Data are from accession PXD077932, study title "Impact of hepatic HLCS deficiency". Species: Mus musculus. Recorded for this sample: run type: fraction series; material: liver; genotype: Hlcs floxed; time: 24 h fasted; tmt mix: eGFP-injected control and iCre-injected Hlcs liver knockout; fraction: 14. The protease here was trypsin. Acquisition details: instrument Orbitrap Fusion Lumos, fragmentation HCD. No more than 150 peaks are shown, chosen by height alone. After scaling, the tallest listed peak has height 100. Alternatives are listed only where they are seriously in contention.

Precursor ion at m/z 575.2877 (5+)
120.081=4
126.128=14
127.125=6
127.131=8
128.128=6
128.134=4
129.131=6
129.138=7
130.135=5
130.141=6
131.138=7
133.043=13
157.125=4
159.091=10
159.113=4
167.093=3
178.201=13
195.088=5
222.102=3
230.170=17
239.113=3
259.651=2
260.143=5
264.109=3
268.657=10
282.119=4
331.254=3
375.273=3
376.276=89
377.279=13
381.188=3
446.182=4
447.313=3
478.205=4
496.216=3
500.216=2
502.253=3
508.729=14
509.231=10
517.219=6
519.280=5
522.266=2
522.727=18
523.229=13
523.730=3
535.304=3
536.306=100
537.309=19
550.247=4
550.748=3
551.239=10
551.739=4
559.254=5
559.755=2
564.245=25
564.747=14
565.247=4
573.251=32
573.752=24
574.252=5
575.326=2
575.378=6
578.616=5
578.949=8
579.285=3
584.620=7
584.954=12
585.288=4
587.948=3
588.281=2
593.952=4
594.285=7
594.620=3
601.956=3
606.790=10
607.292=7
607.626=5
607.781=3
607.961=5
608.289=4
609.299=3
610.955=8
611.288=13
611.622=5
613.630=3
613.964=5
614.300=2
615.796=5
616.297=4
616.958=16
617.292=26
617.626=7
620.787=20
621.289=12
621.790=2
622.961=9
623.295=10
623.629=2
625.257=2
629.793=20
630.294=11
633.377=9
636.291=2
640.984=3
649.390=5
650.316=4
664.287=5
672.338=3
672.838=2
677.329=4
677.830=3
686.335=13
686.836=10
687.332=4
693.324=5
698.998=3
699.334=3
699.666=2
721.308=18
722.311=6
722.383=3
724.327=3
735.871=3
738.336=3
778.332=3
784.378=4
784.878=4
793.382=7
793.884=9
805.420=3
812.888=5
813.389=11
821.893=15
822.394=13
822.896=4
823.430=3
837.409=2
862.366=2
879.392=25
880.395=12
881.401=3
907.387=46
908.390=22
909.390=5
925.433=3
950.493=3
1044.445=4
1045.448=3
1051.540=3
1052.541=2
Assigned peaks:
376.276,y1 +K[TMT6plex]
536.306,y2 +C[Carbamidomethyl]
268.657,y2^2
649.390,y3 +L
446.182,b3 +RC[Carbamidomethyl]E
517.219,b4 +A
664.287,b5 +F
721.308,b6 +G
907.387,b7 +W
1044.445,b8 +H
522.727,b8^2
573.251,b9^2 +T
629.793,b10^2 +I
686.335,b11^2 +I
735.871,b12^2 +V
793.382,b13^2 +D
821.893,b14^2 +G
593.952,b15^3 +H
622.961,b16^3 +S
698.998,b18^3 +VE
519.280,y2-NH3
260.143,y2-NH3^2
564.245,b9-H2O^2
620.787,b10-H2O^2
677.329,b11-H2O^2
784.378,b13-H2O^2
812.888,b14-H2O^2
925.433,b16-NH3^2
636.291,a5
879.392,a7
167.093,internal GH-CO
195.088,internal GH
239.113,internal HT
264.109,internal GHS-H2O
282.119,internal GHS
381.188,internal GHSV
120.081,Imm-F
133.043,Imm-C(cam)
159.091,Imm-W
230.170,cleaved tag
126.128,reporter
127.125,reporter
127.131,reporter
128.128,reporter
128.134,reporter
129.131,reporter
129.138,reporter
130.135,reporter
130.141,reporter
131.138,reporter
377.279,y1 M+1
523.229,b8^2 M+1
523.730,b8^2 M+2
537.309,y2 M+1
564.747,b9-H2O^2 M+1
565.247,b9-H2O^2 M+2
573.752,b9^2 M+1
574.252,b9^2 M+2
594.285,b15^3 M+1
594.620,b15^3 M+2
621.289,b10-H2O^2 M+1
621.790,b10-H2O^2 M+2
623.295,b16^3 M+1
623.629,b16^3 M+2
630.294,b10^2 M+1
677.830,b11-H2O^2 M+1
686.836,b11^2 M+1
687.332,b11^2 M+2
699.334,b18^3 M+1
699.666,b18^3 M+2
722.311,b6 M+1
784.878,b13-H2O^2 M+1
793.884,b13^2 M+1
822.394,b14^2 M+1
822.896,b14^2 M+2
880.395,a7 M+1
881.401,a7 M+2
908.390,b7 M+1
909.390,b7 M+2
1045.448,b8 M+1
First choice: RC[Carbamidomethyl]EAFGWHTIIVDGHSVEELC[Carbamidomethyl]K[TMT6plex], probability 99%
PTMs: carbamidomethylation on C2, carbamidomethylation on C21 and a TMT 6/10/11-plex tag on K22
Elemental formula: C123[13C]4H195N34[15N]O37S2
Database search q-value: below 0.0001
Protein: Transketolase (Tkt, P40142)
Residues: 205-226
Measured neutral mass: 2871.402 Da
Order taken from the database: R1-E3, V17-E18